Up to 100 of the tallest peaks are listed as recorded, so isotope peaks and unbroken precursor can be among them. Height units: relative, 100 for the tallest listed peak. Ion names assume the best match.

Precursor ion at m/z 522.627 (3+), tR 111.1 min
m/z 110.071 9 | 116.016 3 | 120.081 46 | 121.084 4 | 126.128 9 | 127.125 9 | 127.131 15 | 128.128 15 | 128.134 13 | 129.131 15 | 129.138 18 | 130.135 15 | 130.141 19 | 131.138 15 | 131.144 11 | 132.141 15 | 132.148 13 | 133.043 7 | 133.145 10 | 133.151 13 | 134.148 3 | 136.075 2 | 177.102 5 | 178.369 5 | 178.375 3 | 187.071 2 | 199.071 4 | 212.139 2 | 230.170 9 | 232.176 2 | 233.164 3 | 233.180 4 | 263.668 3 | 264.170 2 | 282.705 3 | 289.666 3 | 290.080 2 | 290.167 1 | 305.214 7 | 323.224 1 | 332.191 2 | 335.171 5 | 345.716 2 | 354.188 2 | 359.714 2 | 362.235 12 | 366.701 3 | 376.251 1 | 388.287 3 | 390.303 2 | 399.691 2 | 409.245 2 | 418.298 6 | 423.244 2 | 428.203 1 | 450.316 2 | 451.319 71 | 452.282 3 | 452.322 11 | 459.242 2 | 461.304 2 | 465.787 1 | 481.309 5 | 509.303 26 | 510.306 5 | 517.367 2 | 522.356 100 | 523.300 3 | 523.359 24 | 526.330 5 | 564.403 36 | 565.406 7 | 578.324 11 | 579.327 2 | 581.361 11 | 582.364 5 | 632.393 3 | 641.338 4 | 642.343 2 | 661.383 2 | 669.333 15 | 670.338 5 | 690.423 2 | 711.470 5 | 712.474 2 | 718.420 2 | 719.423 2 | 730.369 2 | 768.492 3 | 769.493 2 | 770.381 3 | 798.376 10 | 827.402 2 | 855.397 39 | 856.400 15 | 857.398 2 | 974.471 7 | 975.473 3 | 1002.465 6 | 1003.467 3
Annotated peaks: y1 451.319 | imm. F 120.081 | b5 855.397 | y2 564.403 | b2 509.303 | reporter 130.141 | reporter 129.138 | reporter 127.131 | reporter 129.131 | reporter 131.138 | b3 669.333 | reporter 132.141 | b5 13C 856.400 | reporter 130.135 | reporter 128.128 | reporter 132.148 | reporter 128.134 | reporter 133.151 | b1 362.235 | reporter 131.144 | y1 13C 452.322 | reporter 133.145 | b4 798.376 | reporter 127.125 | reporter 126.128 | y2 13C 565.406 | a6 974.471 | imm. C(cam) 133.043 | whole tag 305.214 | b6 1002.465 | b2 13C 510.306 | a2 481.309 | b3 13C 670.338 | y3 711.470 | a3 641.338 | imm. F 13C 121.084 | a6 13C 975.473 | reporter 134.148 | y2²⁺ 282.705 | y4 768.492 | a4 770.381 | b6 13C 1003.467 | int C[Carbamidomethyl]E 290.080 | y4 13C 769.493 | b5 13C2 857.398 | int EG 187.071 | y3 13C 712.474 | a5 827.402 | a3 13C 642.343
Leading candidate: [TMTpro]-GFC[Carbamidomethyl]EGFLK[TMTpro]
Confidence: 99%
Modified residues: a TMTpro tag on the N-terminus, carbamidomethylation on C3 and a TMTpro tag on K8; Molecular formula: C60[13C]14H114N12[15N]4O18S; Calculated mass: 1564.8569 Da

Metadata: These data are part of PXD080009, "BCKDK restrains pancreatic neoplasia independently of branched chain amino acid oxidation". The sample comes from Mus musculus. The sample: material: pancreas tissue; extract: phosphopeptide enrichment (Fe-NTA). Protease: trypsin. Instrument: Orbitrap Fusion Lumos, HCD.